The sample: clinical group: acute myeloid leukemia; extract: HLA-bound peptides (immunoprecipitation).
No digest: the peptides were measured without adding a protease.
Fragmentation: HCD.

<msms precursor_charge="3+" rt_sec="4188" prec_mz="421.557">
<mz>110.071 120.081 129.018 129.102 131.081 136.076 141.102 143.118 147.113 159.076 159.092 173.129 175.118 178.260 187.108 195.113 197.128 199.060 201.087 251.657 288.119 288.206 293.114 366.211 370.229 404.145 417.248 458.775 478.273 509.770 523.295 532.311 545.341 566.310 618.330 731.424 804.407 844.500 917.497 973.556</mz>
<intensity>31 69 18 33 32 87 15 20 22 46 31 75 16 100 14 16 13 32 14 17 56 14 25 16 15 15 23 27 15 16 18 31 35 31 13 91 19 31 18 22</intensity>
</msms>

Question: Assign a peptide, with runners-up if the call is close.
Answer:
1. MSAELWKERL (firm, 99%)

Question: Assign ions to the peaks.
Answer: 159.092 is imm(W), 288.119 is int(SAE), 288.206 is y2+, 366.211 is y5++, 417.248 is y3+, 478.273 is y7-H2O++, 545.341 is y4+, 566.310 is y9++, 731.424 is y5+, 844.500 is y6+, 973.556 is y7+

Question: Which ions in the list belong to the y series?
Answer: y2, y3, y4, y5, y6, y7 and y9.